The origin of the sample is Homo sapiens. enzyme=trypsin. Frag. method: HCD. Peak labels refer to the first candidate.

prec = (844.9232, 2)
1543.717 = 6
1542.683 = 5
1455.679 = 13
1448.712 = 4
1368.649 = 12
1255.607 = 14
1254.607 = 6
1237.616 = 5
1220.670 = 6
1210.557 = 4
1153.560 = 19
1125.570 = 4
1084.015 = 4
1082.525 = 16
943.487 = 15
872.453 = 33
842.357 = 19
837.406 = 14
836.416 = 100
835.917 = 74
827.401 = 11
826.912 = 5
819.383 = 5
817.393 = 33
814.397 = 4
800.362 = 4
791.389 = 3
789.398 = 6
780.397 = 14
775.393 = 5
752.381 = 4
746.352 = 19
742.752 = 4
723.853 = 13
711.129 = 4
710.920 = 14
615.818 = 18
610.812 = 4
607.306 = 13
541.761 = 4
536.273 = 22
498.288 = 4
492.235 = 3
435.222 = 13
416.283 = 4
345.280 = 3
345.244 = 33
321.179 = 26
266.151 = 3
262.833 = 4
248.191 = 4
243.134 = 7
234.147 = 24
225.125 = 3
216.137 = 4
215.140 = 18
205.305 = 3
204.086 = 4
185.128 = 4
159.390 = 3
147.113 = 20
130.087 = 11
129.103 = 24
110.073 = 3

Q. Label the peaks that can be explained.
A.
147.113 y1
234.147 y2
321.179 y3
435.222 y4
536.273 y5
607.306 y6
775.393 y8
872.453 y9
943.487 y10
615.818 y12^2+
723.853 y14^2+
780.397 y15^2+
243.134 b2
746.352 b6
817.393 b7
1082.525 b10
541.761 b10^2+
1153.560 b11
1254.607 b12
1368.649 b13
1455.679 b14
129.103 y1-H2O
130.087 y1-NH3
216.137 y2-H2O
225.125 b2-H2O
800.362 b7-NH3
215.140 a2
789.398 a7
1125.570 a11
835.917 p-H2O^2+
836.416 p-NH3^2+
266.151 internal APP

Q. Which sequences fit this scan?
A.
1. ELSEMRAPPAATNSSK [0.99]

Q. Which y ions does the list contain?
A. y1, y2, y3, y4, y5, y6, y8, y9, y10, y12, y14 and y15.

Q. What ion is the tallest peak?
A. That's p-NH3^2+ at m/z 836.416, in other words the whole peptide after loss of ammonia.

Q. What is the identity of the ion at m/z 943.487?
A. Peak at m/z 943.487, assigned y10: the last 10 residues (APPAATNSSK), charge 1+.